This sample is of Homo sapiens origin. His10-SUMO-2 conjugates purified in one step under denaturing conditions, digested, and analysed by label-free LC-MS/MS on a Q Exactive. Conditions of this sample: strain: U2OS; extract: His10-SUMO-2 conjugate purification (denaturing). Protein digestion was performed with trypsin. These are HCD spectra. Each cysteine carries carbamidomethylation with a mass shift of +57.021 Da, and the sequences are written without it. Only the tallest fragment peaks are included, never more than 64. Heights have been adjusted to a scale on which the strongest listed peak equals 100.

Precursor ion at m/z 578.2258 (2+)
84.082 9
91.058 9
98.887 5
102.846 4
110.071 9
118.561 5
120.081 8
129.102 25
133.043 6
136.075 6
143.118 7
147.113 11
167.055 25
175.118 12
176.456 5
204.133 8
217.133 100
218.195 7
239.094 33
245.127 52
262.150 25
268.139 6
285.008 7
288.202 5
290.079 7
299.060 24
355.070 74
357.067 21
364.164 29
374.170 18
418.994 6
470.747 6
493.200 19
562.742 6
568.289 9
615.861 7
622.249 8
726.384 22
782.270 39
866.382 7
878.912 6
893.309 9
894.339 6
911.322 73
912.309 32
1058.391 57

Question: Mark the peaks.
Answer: 84.082 (Imm-K-NH3); 120.081 (Imm-F); 129.102 (y1-H2O); 133.043 (Imm-C(cam)); 147.113 (y1); 204.133 (y2); 217.133 (a2); 245.127 (b2); 290.079 (int(EC)); 364.164 (y3); 374.170 (b3); 493.200 (y4); 622.249 (y5); 782.270 (y6); 893.309 (y7-H2O); 911.322 (y7); 1058.391 (y8)

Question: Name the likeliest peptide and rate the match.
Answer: PFECEECGK (prob. 0.85)

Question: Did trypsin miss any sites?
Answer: No.

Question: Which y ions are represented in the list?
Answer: y1, y2, y3, y4, y5, y6, y7 and y8.

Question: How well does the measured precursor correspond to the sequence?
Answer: Computed m/z 578.2259, giving -0.2 ppm error.

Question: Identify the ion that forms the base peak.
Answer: m/z 217.133 = a2; the first 2 residues (PF), charge 1+, minus CO.